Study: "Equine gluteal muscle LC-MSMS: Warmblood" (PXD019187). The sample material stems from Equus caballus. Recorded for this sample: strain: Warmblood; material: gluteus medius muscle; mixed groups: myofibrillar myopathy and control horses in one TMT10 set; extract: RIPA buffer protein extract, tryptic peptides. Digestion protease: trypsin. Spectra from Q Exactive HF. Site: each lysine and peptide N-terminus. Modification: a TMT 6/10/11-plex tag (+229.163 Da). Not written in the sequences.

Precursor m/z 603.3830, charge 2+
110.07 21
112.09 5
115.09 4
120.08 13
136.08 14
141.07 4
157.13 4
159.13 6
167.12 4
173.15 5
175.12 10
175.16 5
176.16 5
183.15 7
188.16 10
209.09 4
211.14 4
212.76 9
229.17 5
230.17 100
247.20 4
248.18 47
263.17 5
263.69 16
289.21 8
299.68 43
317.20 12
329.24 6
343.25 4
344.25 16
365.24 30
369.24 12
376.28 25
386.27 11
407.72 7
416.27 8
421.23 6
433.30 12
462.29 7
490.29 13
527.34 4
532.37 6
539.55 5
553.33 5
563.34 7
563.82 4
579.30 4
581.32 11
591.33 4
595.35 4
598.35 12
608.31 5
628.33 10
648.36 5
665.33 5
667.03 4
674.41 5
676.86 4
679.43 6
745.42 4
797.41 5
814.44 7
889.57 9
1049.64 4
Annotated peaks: 376.28 (y1+ +K) | 433.30 (y2+ +G) | 532.37 (y3+ +V) | 679.43 (y4+ +F) | 889.57 (y6+ +PL) | 317.20 (b1+ +S) | 527.34 (b3+ +PL) | 674.41 (b4+ +F) | 416.27 (y2-NH3+) | 289.21 (a1+) | 120.08 (F immonium) | 230.17 (whole tag)
Shortlist: {"SPLFVGK": 0.99}
Modified residues: only the fixed ones | Precursor mass error: -5.9 ppm | Matched intensity: 31% | Backbone bonds with an ion: 5 of 6 | Observed mass: 1204.751 Da | Residues the ladder does not order: P2-L3